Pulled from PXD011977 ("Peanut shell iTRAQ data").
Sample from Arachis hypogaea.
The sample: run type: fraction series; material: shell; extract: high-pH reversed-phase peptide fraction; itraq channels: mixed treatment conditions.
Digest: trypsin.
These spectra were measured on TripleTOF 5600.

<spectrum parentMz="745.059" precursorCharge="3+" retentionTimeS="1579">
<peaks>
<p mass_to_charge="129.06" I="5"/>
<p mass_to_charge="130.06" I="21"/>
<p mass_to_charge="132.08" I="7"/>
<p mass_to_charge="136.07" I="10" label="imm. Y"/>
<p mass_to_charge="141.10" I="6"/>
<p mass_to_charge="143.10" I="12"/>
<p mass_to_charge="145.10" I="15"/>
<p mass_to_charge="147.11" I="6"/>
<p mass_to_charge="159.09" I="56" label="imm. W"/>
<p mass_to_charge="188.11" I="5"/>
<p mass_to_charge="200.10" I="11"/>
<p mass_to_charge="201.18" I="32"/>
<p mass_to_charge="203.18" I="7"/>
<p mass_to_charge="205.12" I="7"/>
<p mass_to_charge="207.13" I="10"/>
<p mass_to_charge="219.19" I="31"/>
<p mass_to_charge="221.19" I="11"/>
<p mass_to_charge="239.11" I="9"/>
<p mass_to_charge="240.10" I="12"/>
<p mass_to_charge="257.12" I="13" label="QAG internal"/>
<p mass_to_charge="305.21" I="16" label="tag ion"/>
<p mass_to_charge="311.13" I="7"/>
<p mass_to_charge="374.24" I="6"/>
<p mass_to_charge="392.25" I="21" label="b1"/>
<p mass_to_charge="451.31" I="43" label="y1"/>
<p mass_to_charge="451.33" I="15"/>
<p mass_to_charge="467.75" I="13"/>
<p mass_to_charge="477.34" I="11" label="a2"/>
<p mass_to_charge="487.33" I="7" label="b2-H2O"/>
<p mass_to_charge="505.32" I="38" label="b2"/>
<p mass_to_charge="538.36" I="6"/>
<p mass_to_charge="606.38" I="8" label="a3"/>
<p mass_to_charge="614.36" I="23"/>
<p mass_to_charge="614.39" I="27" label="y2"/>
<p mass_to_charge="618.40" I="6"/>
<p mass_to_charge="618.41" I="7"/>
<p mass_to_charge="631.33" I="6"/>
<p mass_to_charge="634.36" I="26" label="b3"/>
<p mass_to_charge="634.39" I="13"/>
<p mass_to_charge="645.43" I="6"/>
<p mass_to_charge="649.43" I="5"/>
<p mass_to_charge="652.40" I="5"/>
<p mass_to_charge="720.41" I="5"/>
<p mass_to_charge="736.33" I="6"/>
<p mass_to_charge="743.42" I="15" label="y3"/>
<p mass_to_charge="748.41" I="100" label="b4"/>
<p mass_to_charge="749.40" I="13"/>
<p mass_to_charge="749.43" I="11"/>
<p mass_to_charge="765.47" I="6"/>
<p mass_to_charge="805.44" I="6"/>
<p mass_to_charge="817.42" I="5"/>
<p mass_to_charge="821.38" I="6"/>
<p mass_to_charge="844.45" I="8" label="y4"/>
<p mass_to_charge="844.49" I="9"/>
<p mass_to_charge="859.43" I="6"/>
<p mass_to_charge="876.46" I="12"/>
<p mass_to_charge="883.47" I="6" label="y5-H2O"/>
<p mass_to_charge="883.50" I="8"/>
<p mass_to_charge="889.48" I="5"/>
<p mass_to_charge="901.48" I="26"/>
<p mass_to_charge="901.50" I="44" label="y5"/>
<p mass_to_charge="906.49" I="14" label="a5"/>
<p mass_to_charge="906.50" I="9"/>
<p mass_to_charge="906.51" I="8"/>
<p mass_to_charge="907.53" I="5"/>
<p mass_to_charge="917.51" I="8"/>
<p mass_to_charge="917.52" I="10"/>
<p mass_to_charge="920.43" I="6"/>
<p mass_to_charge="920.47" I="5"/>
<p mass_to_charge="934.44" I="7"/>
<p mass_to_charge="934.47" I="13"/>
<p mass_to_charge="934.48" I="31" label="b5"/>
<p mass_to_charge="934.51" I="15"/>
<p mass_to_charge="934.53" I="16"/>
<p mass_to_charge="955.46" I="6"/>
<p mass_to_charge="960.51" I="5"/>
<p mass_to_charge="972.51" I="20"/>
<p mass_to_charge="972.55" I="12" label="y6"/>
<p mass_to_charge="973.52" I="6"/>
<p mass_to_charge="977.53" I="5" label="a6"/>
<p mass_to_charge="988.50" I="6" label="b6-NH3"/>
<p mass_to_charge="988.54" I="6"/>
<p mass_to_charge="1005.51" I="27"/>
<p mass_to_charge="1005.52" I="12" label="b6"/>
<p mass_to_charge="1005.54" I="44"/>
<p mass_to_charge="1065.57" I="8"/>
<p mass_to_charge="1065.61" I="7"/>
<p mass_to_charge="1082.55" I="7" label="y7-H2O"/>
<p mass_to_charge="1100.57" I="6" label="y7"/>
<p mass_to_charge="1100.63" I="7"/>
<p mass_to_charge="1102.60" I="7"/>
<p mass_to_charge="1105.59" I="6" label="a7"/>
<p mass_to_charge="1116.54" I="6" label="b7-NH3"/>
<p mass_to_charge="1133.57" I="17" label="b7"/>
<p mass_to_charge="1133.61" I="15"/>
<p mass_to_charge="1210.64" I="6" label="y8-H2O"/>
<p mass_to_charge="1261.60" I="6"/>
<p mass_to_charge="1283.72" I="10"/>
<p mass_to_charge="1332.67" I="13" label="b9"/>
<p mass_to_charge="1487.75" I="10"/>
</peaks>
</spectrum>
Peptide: (itraq8)-SLENWAQQAGTEYK(itraq8)
Estimated confidence: very strong, 99%
Could also be: n/a
PTMs: an iTRAQ 8-plex tag on the N-terminus and an iTRAQ 8-plex tag on K14; Calculated monoisotopic mass: 2232.1636 Da; Intensity explained: 44%; Bond coverage: 13 of 13; Precursor neutral mass: 2232.155 Da; Order not fixed by the main ion series: none